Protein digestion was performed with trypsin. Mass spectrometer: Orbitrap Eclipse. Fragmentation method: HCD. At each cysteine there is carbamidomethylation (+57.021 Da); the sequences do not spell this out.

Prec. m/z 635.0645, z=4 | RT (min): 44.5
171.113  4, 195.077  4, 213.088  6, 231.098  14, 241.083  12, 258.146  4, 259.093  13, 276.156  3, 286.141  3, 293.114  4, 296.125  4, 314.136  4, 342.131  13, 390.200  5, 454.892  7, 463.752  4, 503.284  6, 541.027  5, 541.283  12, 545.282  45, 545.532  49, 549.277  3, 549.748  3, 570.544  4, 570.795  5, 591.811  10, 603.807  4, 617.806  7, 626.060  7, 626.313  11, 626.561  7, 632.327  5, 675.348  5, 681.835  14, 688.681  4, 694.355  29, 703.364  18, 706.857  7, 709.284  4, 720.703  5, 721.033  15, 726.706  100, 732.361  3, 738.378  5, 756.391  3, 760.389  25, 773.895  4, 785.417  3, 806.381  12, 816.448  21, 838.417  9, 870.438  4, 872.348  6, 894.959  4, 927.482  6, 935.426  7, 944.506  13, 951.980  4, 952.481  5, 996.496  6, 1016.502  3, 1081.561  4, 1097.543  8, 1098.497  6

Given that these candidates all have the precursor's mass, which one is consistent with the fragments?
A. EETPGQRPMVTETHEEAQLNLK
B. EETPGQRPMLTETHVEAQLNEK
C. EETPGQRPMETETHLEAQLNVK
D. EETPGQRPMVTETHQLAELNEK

EETPGQRPMVTETHQLAELNEK, option D. A count of matched b and y ions gives 12 for A, 10 for B, 7 for C and 18 for D.

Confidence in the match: confident, 99%
What each peak is:
231.098: a2+
241.083: b2-H2O+
258.146: y2-H2O+
259.093: b2+
276.156: y2+
342.131: b3-H2O+
390.200: y3+
463.752: y8-H2O++
503.284: y4+
541.283: y9++
545.282: y19++++
545.532: y19++++ M+1
570.544: y20++++
570.795: y20++++ M+1
591.811: y10++
632.327: y5+
675.348: y17+++
694.355: y18+++
703.364: y6+
706.857: y12++
726.706: y19+++
756.391: y13++
760.389: y20+++
816.448: y7+
870.438: y15++
927.482: y8-NH3+
944.506: y8+
1081.561: y9+